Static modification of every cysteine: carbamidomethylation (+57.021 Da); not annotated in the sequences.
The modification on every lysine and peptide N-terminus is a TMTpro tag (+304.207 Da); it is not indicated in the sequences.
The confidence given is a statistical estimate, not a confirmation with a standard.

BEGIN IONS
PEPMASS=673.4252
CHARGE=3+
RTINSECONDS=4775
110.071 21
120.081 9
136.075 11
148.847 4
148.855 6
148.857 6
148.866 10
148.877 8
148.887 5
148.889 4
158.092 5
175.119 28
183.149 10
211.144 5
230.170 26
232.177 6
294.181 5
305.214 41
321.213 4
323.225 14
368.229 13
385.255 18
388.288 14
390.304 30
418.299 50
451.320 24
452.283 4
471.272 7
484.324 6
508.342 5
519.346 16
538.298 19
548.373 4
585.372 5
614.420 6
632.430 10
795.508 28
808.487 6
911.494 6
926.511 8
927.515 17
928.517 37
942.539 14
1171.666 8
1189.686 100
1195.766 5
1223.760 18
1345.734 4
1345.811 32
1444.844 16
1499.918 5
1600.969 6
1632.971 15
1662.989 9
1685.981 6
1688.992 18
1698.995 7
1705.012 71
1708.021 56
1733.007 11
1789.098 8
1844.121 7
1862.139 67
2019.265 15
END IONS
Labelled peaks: y1 +R (175.119), y3 +PL (385.255), y4 +V (484.324), y5 +T (585.372), y7 +PI (795.508), y11 (1499.918), y12 +T (1600.969), b1 +L (418.299), b2 +T (519.346), b6 (1223.760), y1-17 (158.092), y3-17 (368.229), a1 (390.304), a6 (1195.766), tag ion (305.214)
Potential peptides:
* LTTGNKPITVPLR | very high
PTMs: only the fixed ones; Chemical formula: C79[13C]14H162N20[15N]4O24; Calculated mass: 2017.2545 Da; Error: -0.4 ppm; Explained intensity: 26%; From protein: Protein-glucosylgalactosylhydroxylysine glucosidase (Pgghg, Q8BP56); Position in protein: 122-134; Taxon: Mus musculus; Precursor neutral mass: 2017.254 Da; Order taken from the database: T3-K6, P7-I8, P11-L12

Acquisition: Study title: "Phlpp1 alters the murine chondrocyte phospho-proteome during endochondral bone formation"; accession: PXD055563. The sample was sourced from Mus musculus. Conditions of this sample: material: chondrocytes; extract: total protein (unenriched); fraction: 08. Proteolysis: trypsin. The mass spectrometer was Orbitrap Fusion Lumos.